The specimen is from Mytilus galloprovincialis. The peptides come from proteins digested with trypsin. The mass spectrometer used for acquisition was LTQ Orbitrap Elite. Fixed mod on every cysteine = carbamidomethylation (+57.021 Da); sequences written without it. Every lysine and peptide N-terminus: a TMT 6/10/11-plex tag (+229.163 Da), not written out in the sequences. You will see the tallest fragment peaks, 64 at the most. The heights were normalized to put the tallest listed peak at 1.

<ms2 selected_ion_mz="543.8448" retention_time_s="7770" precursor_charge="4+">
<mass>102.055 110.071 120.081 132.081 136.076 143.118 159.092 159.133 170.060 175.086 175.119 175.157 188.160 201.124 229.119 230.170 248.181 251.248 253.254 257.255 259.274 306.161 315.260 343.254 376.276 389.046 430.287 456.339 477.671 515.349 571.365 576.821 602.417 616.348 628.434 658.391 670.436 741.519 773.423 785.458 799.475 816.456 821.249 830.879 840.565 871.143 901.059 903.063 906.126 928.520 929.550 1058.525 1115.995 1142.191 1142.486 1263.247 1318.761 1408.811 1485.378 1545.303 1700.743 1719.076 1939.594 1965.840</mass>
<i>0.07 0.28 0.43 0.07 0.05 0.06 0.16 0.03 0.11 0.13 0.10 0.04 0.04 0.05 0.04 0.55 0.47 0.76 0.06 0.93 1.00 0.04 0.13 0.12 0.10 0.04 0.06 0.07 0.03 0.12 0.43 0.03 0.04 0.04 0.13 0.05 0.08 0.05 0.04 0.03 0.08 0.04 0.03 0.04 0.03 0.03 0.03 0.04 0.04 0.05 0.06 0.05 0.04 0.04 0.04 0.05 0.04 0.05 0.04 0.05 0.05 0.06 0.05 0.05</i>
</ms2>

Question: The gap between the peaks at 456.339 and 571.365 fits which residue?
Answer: The step is 115.026; aspartate (D) has residue mass 115.027 and matches it.

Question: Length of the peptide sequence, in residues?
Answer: Residues: 12.

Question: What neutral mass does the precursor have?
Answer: 2171.350 Da [(m/z − 1.00728) × 4].

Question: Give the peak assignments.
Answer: 376.28 (y1), 343.25 (b1), 456.34 (b2), 571.37 (b3), 670.44 (b4), 799.48 (b5), 928.52 (b6), 515.35 (y2-NH3), 628.43 (y3-NH3), 741.52 (y4-NH3), 315.26 (a1), 102.06 (immonium E), 230.17 (whole tag)

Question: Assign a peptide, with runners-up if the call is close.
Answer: {"LIDVEEKEILRK": "very strong, 99%"}

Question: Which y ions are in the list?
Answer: y1.